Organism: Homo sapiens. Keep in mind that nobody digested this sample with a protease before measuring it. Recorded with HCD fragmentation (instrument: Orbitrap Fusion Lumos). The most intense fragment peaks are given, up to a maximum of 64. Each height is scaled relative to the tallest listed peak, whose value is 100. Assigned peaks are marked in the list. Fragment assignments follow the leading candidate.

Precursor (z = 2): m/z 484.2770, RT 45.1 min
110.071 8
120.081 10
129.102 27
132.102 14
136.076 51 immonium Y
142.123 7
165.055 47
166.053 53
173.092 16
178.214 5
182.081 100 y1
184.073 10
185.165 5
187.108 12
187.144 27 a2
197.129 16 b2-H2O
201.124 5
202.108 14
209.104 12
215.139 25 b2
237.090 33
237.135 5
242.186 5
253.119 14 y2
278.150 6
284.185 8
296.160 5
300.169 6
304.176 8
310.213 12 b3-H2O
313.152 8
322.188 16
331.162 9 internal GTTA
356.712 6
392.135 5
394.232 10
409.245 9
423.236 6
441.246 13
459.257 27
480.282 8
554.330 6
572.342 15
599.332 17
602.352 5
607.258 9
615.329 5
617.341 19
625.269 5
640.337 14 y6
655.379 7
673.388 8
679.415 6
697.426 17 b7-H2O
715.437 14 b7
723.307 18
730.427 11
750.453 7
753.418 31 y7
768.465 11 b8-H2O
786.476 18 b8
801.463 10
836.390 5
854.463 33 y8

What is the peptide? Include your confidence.
ITIKGTTAY [0.99]

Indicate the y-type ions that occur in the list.
y1, y2, y6, y7 and y8.